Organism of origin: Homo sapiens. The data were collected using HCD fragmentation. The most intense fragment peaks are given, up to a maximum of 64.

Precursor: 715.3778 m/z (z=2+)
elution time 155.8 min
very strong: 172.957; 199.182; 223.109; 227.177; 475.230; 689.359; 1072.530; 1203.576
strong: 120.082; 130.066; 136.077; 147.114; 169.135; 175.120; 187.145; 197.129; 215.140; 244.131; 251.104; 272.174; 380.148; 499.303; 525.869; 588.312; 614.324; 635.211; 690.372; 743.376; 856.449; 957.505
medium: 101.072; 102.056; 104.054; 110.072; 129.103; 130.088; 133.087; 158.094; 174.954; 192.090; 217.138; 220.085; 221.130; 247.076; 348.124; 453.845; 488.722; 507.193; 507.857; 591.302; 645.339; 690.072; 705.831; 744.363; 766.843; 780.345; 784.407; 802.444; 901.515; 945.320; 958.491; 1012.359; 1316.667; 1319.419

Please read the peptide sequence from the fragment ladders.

For precursor m/z 715.3778 and charge 2+: neutral mass 1428.741 Da.

The y series goes from the C-terminus, and its starting value is water plus a proton (19.018):
y1 175.120: +156.102 = R
y2 272.174: +97.054 = P
y4 499.303: +227.129 = a gap that may be A + R, or L/I + N, or Q + V (this step gives no order)
y5 614.324: +115.021 = D
y6 743.376: +129.052 = E
y7 856.449: +113.073 = L/I
y8 957.505: +101.056 = T
y9 1072.530: +115.025 = D
y10 1203.576: +131.046 = M
y11 1316.667: +113.091 = L/I
Beyond the last y ion, up to the whole peptide (MH+): 113.08 = L/I

Reading, N- to C-terminus: LLMDTLED[gap 227.129]PR (unresolved stretches are given as masses). Mass does not tell L from I, so L stands for either.

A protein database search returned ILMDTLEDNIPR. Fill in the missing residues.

- NI: calculated 227.127, observed 227.129
Total: 1428.728 Da calculated, 1428.741 Da from the precursor.

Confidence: very high
Fragment matches: 102.056: immonium E | 104.054: immonium M | 158.094: y_1-NH3 | 175.120: y_1 | 187.145: TL-CO internal | 197.129: TL-H2O internal | 199.182: a_2 | 215.140: TL internal | 227.177: b_2 | 247.076: MD internal | 272.174: y_2 | 348.124: MDT internal | 499.303: y_4 | 614.324: y_5 | 743.376: y_6 | 856.449: y_7 | 957.505: y_8 | 1072.530: y_9 | 1203.576: y_10 | 1316.667: y_11